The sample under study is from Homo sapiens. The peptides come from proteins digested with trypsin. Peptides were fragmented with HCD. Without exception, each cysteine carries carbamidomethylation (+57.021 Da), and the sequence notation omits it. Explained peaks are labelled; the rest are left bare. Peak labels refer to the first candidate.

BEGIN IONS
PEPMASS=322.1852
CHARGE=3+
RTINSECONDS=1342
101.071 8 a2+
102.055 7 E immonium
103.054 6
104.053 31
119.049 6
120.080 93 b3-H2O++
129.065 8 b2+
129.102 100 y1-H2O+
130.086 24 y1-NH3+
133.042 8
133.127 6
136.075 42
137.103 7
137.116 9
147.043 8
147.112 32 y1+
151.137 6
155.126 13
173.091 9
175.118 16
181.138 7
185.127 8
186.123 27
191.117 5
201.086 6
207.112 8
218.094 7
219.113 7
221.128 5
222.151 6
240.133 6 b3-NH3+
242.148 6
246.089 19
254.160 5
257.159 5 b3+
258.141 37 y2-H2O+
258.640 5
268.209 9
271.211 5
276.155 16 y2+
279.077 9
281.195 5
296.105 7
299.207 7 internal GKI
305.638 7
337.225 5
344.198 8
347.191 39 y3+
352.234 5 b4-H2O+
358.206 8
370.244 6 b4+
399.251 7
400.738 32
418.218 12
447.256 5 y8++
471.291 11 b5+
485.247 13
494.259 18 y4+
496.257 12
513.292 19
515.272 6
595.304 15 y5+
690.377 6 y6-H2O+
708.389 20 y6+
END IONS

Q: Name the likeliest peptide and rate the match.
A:
- AGKITFAEK	99%

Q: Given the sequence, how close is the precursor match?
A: Calc. m/z 322.1869, error -5.3 ppm.

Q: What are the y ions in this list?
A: y1, y2, y3, y4, y5, y6 and y8.

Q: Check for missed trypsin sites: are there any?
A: Yes; the enzyme missed 1, after K3.